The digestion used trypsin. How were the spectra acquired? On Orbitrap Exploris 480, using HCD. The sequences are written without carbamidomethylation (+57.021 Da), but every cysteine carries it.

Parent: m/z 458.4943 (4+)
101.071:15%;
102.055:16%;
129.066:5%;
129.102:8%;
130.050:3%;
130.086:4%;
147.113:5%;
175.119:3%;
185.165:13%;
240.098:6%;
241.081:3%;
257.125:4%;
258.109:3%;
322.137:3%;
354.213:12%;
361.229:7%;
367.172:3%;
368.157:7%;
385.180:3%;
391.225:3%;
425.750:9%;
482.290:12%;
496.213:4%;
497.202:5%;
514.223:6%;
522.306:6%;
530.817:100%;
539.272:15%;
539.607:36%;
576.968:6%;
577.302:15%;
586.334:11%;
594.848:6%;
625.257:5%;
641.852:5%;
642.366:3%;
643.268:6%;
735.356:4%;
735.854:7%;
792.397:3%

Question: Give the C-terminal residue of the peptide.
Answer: Arginine, i.e. R.

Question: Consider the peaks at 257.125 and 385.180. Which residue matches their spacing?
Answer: Taking the difference yields 128.055, in agreement with glutamine (Q), residue mass 128.059.

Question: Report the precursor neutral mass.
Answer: It comes to 1829.948 Da, via (m/z − 1.00728) × 4.

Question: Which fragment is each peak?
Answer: 175.119 [y1], 361.229 [y5++], 425.750 [y6++], 482.290 [y7++], 530.817 [y8++], 354.213 [y8+++], 594.848 [y9++], 257.125 [b2], 385.180 [b3], 514.223 [b4], 643.268 [b5], 522.306 [y8-NH3++], 586.334 [y9-NH3++], 240.098 [b2-NH3], 367.172 [b3-H2O], 368.157 [b3-NH3], 496.213 [b4-H2O], 497.202 [b4-NH3], 625.257 [b5-H2O], 101.071 [a1], 258.109 [internal-QE], 102.055 [E immonium]

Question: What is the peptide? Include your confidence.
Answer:
1) QQQEEQPLEVRKYR | 99%

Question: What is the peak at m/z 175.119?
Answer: That's y1 at m/z 175.119, in other words the last residue (R), charge 1+.

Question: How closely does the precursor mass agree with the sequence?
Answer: The deviation from the calculated m/z of 458.4919 is +5.3 ppm.

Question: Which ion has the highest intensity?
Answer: You are looking at y8++ at m/z 530.817, which corresponds to the last 8 residues (PLEVRKYR), charge 2+.

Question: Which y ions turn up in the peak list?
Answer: y1, y5, y6, y7, y8 and y9.